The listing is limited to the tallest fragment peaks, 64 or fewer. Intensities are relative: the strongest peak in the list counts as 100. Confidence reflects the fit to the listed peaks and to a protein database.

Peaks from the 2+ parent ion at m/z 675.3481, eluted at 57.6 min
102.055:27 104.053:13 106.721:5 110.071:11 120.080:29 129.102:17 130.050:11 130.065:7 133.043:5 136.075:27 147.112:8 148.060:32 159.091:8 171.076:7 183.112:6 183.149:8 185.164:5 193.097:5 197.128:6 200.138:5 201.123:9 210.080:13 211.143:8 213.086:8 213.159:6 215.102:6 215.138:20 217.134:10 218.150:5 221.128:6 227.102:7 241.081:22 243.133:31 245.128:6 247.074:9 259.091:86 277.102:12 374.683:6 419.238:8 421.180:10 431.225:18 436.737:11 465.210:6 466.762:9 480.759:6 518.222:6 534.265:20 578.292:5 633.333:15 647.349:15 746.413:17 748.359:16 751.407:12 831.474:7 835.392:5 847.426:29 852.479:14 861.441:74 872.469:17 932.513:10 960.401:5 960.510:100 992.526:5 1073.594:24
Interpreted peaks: 102.06 [immonium E], 110.07 [immonium H], 130.05 [y1-H2O+], 148.06 [y1+], 183.15 [a2+], 185.16 [int IV-CO], 211.14 [b2+], 213.16 [int IV], 215.10 [int VD], 215.14 [int LE-CO], 243.13 [int LE], 259.09 [y2-H2O+], 277.10 [y2+], 419.24 [b4+], 421.18 [int PAHD], 431.23 [b8++], 480.76 [b9++], 534.27 [b5+], 633.33 [int PAHDIV], 647.35 [b6+], 746.41 [b7+], 861.44 [b8+], 932.51 [a9+], 960.51 [b9+], 1073.59 [b10+]
Candidate sequences: {"IPAHDIVDVLEE": "99%"}
Elemental formula: C60H96N14O21
Monoisotopic mass: 1348.6874 Da
Matched intensity: 59%
Bonds covered: 9 of 11
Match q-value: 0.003

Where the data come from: Source organism: Actinia fragacea. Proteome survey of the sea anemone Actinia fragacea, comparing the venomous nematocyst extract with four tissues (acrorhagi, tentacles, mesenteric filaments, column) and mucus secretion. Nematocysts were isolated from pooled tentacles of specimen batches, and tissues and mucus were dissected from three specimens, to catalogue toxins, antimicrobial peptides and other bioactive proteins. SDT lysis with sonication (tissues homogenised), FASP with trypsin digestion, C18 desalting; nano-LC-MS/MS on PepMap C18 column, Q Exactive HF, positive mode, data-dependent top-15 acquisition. Digest: trypsin. MS2 spectra: HCD, acquired on Q Exactive HF.